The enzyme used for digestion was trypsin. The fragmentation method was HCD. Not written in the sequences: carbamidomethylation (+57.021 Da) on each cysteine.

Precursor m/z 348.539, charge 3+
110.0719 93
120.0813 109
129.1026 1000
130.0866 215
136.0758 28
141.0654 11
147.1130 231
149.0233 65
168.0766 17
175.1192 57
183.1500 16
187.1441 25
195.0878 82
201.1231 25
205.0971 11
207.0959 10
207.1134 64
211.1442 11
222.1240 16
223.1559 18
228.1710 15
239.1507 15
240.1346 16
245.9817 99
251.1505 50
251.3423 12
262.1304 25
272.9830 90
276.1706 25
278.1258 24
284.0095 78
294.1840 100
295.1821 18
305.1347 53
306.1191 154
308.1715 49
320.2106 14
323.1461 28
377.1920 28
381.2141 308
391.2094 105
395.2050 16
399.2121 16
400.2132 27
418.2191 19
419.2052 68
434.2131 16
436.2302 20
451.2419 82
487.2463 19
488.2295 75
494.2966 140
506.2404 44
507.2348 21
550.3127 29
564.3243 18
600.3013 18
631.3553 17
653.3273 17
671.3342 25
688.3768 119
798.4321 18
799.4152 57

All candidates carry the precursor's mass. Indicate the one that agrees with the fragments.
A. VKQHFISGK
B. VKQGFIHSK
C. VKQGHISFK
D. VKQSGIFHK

C
The matched b and y ions number 3 for A, 4 for B, 8 for C and 3 for D.

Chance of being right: 0.99
Matched peaks:
* 147.1130 = y1 +K
* 294.1840 = y2 +F
* 381.2141 = y3 +S
* 494.2966 = y4 +I
* 631.3553 = y5 +H
* 688.3768 = y6 +G
* 228.1710 = b2 +VK
* 550.3127 = b5 +QGH
* 129.1026 = y1-H2O
* 130.0866 = y1-NH3
* 276.1706 = y2-H2O
* 798.4321 = y7-H2O
* 799.4152 = y7-NH3
* 400.2132 = y7-NH3^2
* 211.1442 = b2-NH3
* 308.1715 = int. GHI
* 323.1461 = int. QGH
* 395.2050 = int. GHIS
* 436.2302 = int. QGHI
* 451.2419 = int. KQGH
* 110.0719 = immonium H
* 120.0813 = immonium F